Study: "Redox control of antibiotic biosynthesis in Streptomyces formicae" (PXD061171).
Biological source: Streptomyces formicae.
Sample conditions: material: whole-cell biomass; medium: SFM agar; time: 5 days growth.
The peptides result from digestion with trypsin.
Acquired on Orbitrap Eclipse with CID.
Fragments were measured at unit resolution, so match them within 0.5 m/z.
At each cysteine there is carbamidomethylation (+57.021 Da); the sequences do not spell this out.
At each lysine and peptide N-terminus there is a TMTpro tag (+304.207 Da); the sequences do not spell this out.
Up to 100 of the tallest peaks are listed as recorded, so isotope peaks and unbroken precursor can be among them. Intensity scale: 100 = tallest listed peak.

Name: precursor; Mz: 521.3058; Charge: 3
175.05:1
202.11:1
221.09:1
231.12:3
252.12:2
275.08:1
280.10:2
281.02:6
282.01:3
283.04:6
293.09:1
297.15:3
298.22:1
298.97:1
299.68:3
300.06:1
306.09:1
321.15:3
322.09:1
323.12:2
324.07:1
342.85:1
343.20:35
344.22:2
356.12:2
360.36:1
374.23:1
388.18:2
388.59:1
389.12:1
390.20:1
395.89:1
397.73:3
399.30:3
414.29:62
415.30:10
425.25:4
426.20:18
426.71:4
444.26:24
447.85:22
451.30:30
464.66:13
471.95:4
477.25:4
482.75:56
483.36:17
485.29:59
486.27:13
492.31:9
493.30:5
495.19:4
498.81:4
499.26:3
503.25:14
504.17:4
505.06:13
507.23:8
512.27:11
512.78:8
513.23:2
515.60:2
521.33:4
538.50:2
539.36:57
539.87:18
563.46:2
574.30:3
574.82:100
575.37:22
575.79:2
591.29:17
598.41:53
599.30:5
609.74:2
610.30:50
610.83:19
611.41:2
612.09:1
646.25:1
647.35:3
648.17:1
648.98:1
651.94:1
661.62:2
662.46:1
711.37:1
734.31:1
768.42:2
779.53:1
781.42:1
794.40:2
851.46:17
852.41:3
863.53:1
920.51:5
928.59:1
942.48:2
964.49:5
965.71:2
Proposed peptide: AAEAFGLLAAPAR
Confidence: 99%
Alternatives: none in contention
Modifications: only the fixed ones | Calculated monoisotopic mass: 1560.8949 Da | Bond coverage: 6 of 12 | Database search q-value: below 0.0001 | Protein: Transcriptional regulator, ArsR family (KY5_6417, A0A291QJ11) | Species: Streptomyces formicae | Residues the ladder does not order: A1-A4, F5-G6, P11-R13
Annotation:
mz,ion
574.82,b9^2
414.29,y4
485.29,y5
539.36,b8^2
482.75,b7^2
598.41,y6
610.30,b10^2
343.20,y3
426.20,b6^2
851.46,b6
486.27,y5 iso1
415.30,y4 iso1
964.49,b7
599.30,y6 iso1
852.41,b6 iso1
299.68,y6^2
647.35,b4
648.17,b4 iso1